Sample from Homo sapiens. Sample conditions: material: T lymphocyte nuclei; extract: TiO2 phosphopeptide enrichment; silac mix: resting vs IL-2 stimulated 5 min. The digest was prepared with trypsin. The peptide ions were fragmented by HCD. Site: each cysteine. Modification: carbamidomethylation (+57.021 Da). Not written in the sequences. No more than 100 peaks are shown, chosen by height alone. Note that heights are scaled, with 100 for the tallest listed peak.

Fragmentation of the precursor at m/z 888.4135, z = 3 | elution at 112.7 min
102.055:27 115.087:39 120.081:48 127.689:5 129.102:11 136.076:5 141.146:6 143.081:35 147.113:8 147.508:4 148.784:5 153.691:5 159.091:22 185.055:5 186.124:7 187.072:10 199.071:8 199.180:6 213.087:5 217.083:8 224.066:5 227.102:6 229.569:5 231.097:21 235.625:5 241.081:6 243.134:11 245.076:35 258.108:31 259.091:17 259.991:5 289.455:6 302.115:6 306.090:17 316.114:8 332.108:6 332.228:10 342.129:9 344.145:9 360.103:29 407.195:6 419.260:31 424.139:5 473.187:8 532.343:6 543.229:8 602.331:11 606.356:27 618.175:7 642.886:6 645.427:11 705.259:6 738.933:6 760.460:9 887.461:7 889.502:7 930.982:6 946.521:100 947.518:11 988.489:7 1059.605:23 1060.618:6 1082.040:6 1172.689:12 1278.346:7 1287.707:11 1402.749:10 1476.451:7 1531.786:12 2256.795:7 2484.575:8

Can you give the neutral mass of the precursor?
Neutral mass = 3 × (m/z − 1.00728) = 2662.219 Da.

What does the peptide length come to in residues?
Residues: 24.

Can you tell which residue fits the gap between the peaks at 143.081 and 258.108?
The residue matching the gap of 115.027 is aspartate (D), residue mass 115.027.

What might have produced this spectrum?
{"AADEDWDSELEDDLLGEDLLSGKK": 0.99}

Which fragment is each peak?
147.113	y1+
332.228	y3+
419.260	y4+
532.343	y5+
645.427	y6+
760.460	y7+
946.521	y9+
1059.605	y10+
1172.689	y11+
1287.707	y12+
1402.749	y13+
1531.786	y14+
930.982	y17++
988.489	y18++
143.081	b2+
258.108	b3+
129.102	y1-H2O+
115.087	a2+
186.124	internal GK
187.072	internal AD
199.071	internal SE-H2O
217.083	internal SE
243.134	internal EL
245.076	internal DE
302.115	internal DW
316.114	internal ADE
332.108	internal DSE
344.145	internal DDL
360.103	internal DED
473.187	internal LEDD
102.055	E immonium
159.091	W immonium
947.518	y9+ M+1

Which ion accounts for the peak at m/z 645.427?
m/z 645.427 is due to y6+, that is, the last 6 residues (LLSGKK), charge 1+.

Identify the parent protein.
RNA-binding protein 33 (RBM33, Q96EV2), residues 34 to 57.

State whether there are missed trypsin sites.
1, located after K23.

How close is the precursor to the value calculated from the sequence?
The theoretical value, m/z 888.4117, yields a relative error of +2.0 ppm.